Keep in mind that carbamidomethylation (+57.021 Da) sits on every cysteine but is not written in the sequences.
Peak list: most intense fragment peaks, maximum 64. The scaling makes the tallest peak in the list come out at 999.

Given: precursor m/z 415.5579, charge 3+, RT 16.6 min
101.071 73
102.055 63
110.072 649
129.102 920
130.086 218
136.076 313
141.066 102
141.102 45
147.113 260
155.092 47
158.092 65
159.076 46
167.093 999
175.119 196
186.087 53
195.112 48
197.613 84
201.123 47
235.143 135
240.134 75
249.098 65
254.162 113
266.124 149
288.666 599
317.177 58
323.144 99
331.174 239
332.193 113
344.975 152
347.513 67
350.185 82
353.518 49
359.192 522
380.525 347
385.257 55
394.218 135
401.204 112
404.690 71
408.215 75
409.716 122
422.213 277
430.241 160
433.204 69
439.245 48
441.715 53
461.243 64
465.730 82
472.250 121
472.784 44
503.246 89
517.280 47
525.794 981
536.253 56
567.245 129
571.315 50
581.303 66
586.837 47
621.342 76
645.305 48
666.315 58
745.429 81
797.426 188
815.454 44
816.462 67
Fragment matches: y1 at 147.113, y7^2 at 359.192, y8 at 816.462, y1-H2O at 129.102, y1-NH3 at 130.086, y2-NH3 at 201.123, y7-H2O^2 at 350.185, immonium E at 102.055
Best hit: RNSAVTTEPAAK
Confidence: 90%
Chemical formula: C51H89N17O19
Mass error: -0.2 ppm
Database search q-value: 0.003
Taxon: Mus musculus
Neutral mass: 1243.652 Da
Stretches of unproven order: R1-A4, T6-A11

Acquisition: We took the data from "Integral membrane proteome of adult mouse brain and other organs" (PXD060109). The sample analysed here came from Mus musculus. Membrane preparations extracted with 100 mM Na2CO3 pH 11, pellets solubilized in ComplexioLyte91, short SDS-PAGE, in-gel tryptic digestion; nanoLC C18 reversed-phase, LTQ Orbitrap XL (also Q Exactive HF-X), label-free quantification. The sample was digested using trypsin.